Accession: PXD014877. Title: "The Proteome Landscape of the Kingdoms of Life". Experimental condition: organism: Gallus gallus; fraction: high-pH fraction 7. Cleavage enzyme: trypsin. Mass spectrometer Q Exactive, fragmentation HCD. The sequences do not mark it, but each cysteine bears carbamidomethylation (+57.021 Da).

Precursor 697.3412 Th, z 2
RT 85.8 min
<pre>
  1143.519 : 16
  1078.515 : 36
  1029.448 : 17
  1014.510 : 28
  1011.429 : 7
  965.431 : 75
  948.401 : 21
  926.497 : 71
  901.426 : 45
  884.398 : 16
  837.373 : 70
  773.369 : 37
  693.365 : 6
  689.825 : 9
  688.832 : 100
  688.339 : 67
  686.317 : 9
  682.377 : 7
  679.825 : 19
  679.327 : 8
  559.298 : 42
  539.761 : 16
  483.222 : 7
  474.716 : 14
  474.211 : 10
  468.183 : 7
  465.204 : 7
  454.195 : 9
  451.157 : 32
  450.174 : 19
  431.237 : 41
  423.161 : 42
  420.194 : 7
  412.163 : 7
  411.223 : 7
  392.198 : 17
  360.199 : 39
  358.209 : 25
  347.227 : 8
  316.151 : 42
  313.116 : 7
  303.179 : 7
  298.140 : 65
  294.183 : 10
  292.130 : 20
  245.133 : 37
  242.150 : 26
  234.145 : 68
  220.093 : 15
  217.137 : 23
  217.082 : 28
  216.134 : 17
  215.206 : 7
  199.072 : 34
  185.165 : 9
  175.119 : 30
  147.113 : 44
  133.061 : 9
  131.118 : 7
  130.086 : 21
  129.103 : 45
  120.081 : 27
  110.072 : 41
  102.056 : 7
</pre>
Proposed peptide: QSDHPFFSTISK (0.90)
Molecular formula: C63H92N16O20; Share of listed intensity explained: 41%; From protein: Phosphoglycerate mutase 1 (PGAM1, Q5ZLN1); Position in protein: 127-138; Taxon: Gallus gallus; Order taken from the database: Q1-H4, P5-F6, F7-T9
Peak assignments:
<pre>
  1143.519 : 16 <b10-NH3>
  1078.515 : 36 <n/a>
  1029.448 : 17 <b9-H2O>
  1014.510 : 28 <n/a>
  1011.429 : 7 <n/a>
  965.431 : 75 <n/a>
  948.401 : 21 <n/a>
  926.497 : 71 <y8>
  901.426 : 45 <n/a>
  884.398 : 16 <n/a>
  837.373 : 70 <n/a>
  773.369 : 37 <n/a>
  693.365 : 6 <int PFFSTI>
  689.825 : 9 <n/a>
  688.832 : 100 <precursor-NH3^2+>
  688.339 : 67 <precursor-H2O^2+>
  686.317 : 9 <n/a>
  682.377 : 7 <y6>
  679.825 : 19 <n/a>
  679.327 : 8 <n/a>
  559.298 : 42 <n/a>
  539.761 : 16 <n/a>
  483.222 : 7 <int FFST>
  474.716 : 14 <n/a>
  474.211 : 10 <n/a>
  468.183 : 7 <b4>
  465.204 : 7 <n/a>
  454.195 : 9 <n/a>
  451.157 : 32 <b4-NH3>
  450.174 : 19 <b4-H2O>
  431.237 : 41 <n/a>
  423.161 : 42 <n/a>
  420.194 : 7 <n/a>
  412.163 : 7 <n/a>
  411.223 : 7 <n/a>
  392.198 : 17 <int PFF>
  360.199 : 39 <n/a>
  358.209 : 25 <n/a>
  347.227 : 8 <y3>
  316.151 : 42 <n/a>
  313.116 : 7 <b3-H2O>
  303.179 : 7 <n/a>
  298.140 : 65 <n/a>
  294.183 : 10 <n/a>
  292.130 : 20 <n/a>
  245.133 : 37 <n/a>
  242.150 : 26 <n/a>
  234.145 : 68 <y2>
  220.093 : 15 <n/a>
  217.137 : 23 <n/a>
  217.082 : 28 <n/a>
  216.134 : 17 <y2-H2O>
  215.206 : 7 <n/a>
  199.072 : 34 <b2-NH3>
  185.165 : 9 <n/a>
  175.119 : 30 <n/a>
  147.113 : 44 <y1>
  133.061 : 9 <n/a>
  131.118 : 7 <n/a>
  130.086 : 21 <y1-NH3>
  129.103 : 45 <y1-H2O>
  120.081 : 27 <imm F>
  110.072 : 41 <imm H>
  102.056 : 7 <n/a>
</pre>